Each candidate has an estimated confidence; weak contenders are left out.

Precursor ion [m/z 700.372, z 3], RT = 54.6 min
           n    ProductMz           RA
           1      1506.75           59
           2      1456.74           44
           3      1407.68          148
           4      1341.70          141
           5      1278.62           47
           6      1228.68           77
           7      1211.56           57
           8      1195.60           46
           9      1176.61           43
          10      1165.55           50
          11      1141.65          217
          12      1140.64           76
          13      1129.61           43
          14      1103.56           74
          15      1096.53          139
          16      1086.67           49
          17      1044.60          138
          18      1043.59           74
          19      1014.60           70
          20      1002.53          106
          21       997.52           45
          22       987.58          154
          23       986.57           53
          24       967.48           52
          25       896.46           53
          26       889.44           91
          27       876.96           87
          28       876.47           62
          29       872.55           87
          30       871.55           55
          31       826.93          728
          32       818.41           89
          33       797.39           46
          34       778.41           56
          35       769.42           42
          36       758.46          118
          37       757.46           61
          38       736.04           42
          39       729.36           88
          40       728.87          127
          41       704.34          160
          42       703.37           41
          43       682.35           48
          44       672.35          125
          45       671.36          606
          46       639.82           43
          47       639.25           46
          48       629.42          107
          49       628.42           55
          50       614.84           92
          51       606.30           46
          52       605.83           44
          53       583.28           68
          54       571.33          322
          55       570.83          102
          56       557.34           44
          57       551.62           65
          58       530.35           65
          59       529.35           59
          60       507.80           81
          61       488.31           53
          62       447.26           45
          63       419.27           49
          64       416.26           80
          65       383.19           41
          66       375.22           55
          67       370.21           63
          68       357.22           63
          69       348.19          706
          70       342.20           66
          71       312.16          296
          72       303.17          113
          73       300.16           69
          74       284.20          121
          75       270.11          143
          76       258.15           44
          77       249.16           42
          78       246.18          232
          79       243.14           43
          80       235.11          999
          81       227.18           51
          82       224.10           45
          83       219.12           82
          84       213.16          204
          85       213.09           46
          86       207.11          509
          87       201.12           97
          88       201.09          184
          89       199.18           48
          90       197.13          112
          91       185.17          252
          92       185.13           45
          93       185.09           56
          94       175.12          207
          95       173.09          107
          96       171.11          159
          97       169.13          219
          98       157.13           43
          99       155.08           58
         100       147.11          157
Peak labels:
- y1+, 147.11
- y2+, 246.18
- y3+, 375.22
- y4+, 488.31
- y9+, 1014.60
- y9++, 507.80
- y10+, 1129.61
- y12+, 1341.70
- y12++, 671.36
- y13+, 1456.74
- y13++, 728.87
- y14++, 778.41
- y15++, 826.93
- y16++, 876.47
- b2+, 235.11
- b3+, 348.19
- b4+, 447.26
- y3-H2O+, 357.22
- y15-NH3++, 818.41
- a2+, 207.11
- a4+, 419.27
- internal AI-CO, 157.13
- internal VP-CO, 169.13
- internal DP-CO, 185.09
- internal AI, 185.13
- internal LV-CO, 185.17
- internal VP, 197.13
- internal IL-CO, 199.18
- internal DP, 213.09
- internal LV, 213.16
- internal IL, 227.18
- internal LE, 243.14
- internal DAI, 300.16
- internal PVD, 312.16
- internal LEV, 342.20
Call: AYLVPVDPDDARDAILEVK (confidence 0.99)
Mods: none | Elemental formula: C94H151N23O31 | Share of listed intensity explained: 54% | Bonds covered: 12 of 18 | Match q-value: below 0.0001 | From protein: Peptide chain release factor 1 (prfA, Q0RDA0) | Residues: 97-115 | Species: Frankia alni | Neutral mass: 2098.094 Da

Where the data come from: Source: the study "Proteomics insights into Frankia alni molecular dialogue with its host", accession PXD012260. The sample originates from Frankia alni ACN14a. Conditions of this sample: strain: ACN14a. Proteolysis: trypsin. The mass spectrometer was Q Exactive.